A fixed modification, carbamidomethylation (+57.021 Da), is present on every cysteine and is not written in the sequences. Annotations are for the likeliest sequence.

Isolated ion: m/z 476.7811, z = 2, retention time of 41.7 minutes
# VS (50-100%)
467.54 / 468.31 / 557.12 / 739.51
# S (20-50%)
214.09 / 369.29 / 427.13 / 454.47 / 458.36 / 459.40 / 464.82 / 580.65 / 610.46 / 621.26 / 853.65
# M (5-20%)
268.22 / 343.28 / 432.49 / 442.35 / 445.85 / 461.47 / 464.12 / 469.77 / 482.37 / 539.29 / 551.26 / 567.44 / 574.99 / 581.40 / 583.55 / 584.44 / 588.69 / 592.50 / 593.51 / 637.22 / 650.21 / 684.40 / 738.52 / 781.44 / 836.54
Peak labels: b2 214.09; y2 268.22; b3 343.28; y3 369.29; precursor-H2O²⁺ 467.54; y4 482.37; b5 584.44; y5 610.46; y6 739.51; b7-NH3 781.44; y7-NH3 836.54; y7 853.65
Putative IDs:
1. VNEQITLK[Label:13C(6)15N(2)] [near certain]
PTMs: a heavy SILAC label on K8 | Calculated mass: 951.5480 Da | Mass error: -0.4 ppm | Share of listed intensity explained: 39% | Backbone bonds with an ion: 6 of 7 | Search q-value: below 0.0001 | Source protein: Uncharacterized protein (NWMN_0335, A0A0H3KEA1) | Position in protein: 6-13 | Protein's organism: Staphylococcus aureus | Residues the ladder does not order: L7-K8

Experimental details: The biological material was derived from Staphylococcus aureus subsp. aureus str. Newman. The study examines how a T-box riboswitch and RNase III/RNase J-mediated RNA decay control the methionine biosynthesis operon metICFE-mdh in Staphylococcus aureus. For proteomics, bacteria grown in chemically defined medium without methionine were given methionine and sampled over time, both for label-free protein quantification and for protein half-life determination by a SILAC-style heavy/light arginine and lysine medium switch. Digestion enzyme: trypsin. For these spectra the fragmentation method was CID. Fragments were measured at unit resolution, so match them within 0.5 m/z.